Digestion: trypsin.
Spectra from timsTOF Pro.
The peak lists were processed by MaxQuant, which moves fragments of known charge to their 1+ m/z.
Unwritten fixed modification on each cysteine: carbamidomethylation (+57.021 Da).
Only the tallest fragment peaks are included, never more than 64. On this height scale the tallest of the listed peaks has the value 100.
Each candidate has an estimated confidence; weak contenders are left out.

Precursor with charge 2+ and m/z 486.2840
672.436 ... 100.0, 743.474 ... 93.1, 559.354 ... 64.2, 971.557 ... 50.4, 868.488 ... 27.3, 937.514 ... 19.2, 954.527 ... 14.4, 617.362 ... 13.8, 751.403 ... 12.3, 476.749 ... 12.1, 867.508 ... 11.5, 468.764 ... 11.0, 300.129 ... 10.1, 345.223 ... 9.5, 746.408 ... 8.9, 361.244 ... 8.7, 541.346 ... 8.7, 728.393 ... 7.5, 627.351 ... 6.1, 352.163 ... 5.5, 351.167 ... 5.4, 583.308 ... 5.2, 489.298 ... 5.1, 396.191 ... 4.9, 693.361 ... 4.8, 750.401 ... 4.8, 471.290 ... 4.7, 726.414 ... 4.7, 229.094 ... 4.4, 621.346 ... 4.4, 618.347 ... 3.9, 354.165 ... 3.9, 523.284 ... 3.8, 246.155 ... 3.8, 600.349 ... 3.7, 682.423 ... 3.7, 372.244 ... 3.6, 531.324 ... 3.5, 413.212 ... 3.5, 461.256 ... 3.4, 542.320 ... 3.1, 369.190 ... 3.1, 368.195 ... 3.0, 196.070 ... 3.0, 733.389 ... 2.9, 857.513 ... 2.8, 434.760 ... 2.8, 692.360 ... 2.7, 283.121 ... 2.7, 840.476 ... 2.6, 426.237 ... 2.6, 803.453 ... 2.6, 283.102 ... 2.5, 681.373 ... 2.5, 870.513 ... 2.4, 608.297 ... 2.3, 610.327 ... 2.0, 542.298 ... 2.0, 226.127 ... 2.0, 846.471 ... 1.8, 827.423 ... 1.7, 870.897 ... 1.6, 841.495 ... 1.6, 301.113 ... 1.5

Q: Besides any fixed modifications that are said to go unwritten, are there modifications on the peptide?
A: Yes. To report: hydroxyisobutyrylation on K5.

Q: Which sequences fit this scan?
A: {"NNALK[hydroxyisobutyryl]VAR": "very likely, 90%"}

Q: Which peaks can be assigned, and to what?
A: 672.436 -> y5, 743.474 -> y6, 559.354 -> y4, 971.557 -> parent, 300.129 -> b3, 345.223 -> y3, 541.346 -> y4-H2O, 627.351 -> b5, 396.191 -> b4-NH3, 726.414 -> b6, 229.094 -> b2, 246.155 -> y2, 372.244 -> y6++, 413.212 -> b4, 542.320 -> y4-NH3, 857.513 -> y7, 283.102 -> b3-NH3

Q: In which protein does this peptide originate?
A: Myosin-10 (Myh10, Q61879), residues 1107 to 1114.